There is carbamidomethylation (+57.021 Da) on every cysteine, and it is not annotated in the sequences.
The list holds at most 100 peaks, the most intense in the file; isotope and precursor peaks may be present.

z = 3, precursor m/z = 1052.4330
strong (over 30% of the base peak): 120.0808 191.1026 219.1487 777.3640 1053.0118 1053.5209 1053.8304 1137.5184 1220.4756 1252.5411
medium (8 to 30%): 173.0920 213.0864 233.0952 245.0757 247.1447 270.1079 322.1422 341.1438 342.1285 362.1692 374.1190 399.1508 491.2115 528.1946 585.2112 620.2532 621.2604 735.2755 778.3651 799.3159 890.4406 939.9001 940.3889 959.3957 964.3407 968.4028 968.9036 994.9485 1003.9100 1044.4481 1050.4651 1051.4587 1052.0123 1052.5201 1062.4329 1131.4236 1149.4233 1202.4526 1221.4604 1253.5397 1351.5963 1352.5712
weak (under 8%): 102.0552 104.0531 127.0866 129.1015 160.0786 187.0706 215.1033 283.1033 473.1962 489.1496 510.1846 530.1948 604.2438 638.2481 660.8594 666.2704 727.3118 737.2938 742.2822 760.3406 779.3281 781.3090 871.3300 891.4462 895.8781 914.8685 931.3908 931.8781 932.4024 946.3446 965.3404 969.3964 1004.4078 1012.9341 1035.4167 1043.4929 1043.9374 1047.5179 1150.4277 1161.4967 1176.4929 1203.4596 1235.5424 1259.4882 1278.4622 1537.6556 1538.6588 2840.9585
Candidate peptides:
- FVDEEDGGDGQAGPDEGEVDSCLRQGNMTA (prob. 0.99)
PTMs: only the fixed ones
Monoisotopic mass: 3154.2728 Da
Protein: Actin-related protein 2/3 complex subunit 5 (ARPC5, O15511)
Taxon: Homo sapiens
Observed mass: 3154.277 Da
Peak identities: E immonium at 102.06, M immonium at 104.05, F immonium at 120.08, y2-H2O at 173.09, internal EG at 187.07, y2 at 191.10, internal PD at 213.09, internal VD at 215.10, a2 at 219.15, internal MT at 233.10, internal DE at 245.08, b2 at 247.14, internal GPD at 270.11, y3 at 322.14, internal AGPD at 341.14, internal PDE at 342.13, b3 at 362.17, internal DEE at 374.12, internal GPDE at 399.15, b4-H2O at 473.20, b4 at 491.21, internal PDEGE at 528.19, y6-NH3 at 604.24, b5 at 620.25, y6 at 621.26, b6 at 735.28, y7-NH3 at 760.34, y7 at 777.36, y7 13C at 778.37, y8 at 890.44, y8 13C at 891.45, y17-NH3++ at 931.39, y17++ at 939.90, b9-H2O at 946.34, y18-H2O++ at 959.40, b9 at 964.34, b9 13C at 965.34, y18++ at 968.40, y18++ 13C at 968.90, y19++ at 1003.91, y19++ 13C at 1004.41, y9 at 1050.47, b11-H2O at 1131.42, y10 at 1137.52, b11 at 1149.42, b11 13C at 1150.43, b12-H2O at 1202.45, b12-H2O 13C at 1203.46, b12 at 1220.48, y11 at 1252.54, y11 13C at 1253.54, b13-H2O at 1259.49, y12 at 1351.60, y14 at 1537.66, y14 13C at 1538.66

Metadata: The biological material was derived from Homo sapiens. The sample: material: colorectal tissue, microdissected cells (FFPE); clinical group: cancer. Fragmentation = HCD.